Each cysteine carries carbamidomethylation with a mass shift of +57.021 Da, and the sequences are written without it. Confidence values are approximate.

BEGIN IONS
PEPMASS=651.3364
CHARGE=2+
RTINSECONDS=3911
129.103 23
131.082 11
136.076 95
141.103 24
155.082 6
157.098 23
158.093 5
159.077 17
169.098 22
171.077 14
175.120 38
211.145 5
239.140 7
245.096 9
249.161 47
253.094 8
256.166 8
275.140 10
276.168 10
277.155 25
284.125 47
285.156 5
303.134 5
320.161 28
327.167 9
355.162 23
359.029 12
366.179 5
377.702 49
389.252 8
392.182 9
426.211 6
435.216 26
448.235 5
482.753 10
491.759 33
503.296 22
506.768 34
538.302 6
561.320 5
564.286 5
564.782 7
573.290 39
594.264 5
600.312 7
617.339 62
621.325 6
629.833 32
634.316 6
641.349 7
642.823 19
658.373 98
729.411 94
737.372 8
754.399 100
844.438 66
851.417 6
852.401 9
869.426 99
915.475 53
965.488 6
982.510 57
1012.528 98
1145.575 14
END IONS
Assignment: [+43.0058]-LYLDHNNLTR (confidence 0.90)
Modified residues: carbamylation on the N-terminus
Molecular formula: C56H88N18O18
Bond coverage: 9 of 9
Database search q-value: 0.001
Protein match: Fibromodulin (FMOD, Q06828)
Measured neutral mass: 1300.658 Da
Residues the ladder does not order: none
Peak identities:
754.399,y6
869.426,y7
136.076,Imm-Y
617.339,y5
982.510,y8
377.702,y6++
249.161,YL-CO internal
573.290,y9++
175.120,y1
491.759,y8++
320.161,b2
435.216,y7++
277.155,YL internal
129.103,a1
157.098,b1
503.296,y4
642.823,parent-NH3++
1145.575,y9
276.168,y2
482.753,y8-H2O++
392.182,YLD internal
852.401,y7-NH3
389.252,y3
737.372,y6-NH3
253.094,DH internal
600.312,y5-NH3
564.782,y9-NH3++
426.211,y7-H2O++
965.488,y8-NH3
851.417,y7-H2O
564.286,b9++
158.093,y1-NH3
366.179,LDH internal

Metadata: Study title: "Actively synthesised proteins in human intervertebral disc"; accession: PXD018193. The sample was taken from Homo sapiens. Recorded for this sample: material: annulus fibrosus; clinical group: adolescent idiopathic scoliosis (young, non-degenerated); treatment: ex vivo explant culture with heavy arginine and lysine in hypoxia (1% oxygen); time: 7 days; medium: arginine- and lysine-free alpha-MEM with 10% dialysed FBS, Arg6 and Lys4. Digestion: trypsin. MS2 spectra: HCD, acquired on Orbitrap Fusion Lumos.